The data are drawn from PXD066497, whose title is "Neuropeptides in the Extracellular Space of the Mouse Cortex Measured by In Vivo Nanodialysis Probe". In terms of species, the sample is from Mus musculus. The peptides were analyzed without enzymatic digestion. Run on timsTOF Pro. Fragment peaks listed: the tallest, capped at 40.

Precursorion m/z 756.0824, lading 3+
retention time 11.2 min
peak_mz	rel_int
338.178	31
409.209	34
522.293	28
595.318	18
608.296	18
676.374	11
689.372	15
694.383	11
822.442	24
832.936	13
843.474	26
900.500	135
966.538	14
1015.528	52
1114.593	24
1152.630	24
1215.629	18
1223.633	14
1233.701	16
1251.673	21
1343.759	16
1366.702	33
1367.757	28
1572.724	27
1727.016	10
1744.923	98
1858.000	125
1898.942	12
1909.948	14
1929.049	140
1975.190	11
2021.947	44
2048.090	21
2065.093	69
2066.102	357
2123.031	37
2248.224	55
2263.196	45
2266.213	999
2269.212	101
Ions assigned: y(7) at 843.474 | y(8) at 900.500 | y(9) at 1015.528 | y(10) at 1114.593 | y(11) at 1215.629 | y(15) 2+ at 822.442 | y(16) at 1744.923 | y(17) at 1858.000 | y(18) at 1929.049 | y(19) at 2066.102 | y(19) 3+ at 689.372 | b(3) at 338.178 | b(4) at 409.209 | b(5) at 522.293 | b(7) at 694.383 | b(11) at 1152.630 | b(13) at 1366.702 | b(17) 2+ at 832.936 | y(19)-H2O at 2048.090 | b(7)-H2O at 676.374 | b(12)-H2O at 1233.701 | precursor at 2266.213
Candidate peptides:
  TVHAITATQKTVDGPSGKLWR 99%
Modifications: none
Chemical formula: C100H164N30O30
Theoretical neutral mass: 2265.2230 Da
Error: +1.1 ppm
Share of listed intensity explained: 80%
Bonds covered: 12 of 20
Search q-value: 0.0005
Residues whose order the peaks leave open: T1-V2, T8-K10, P15-G17, K18-R21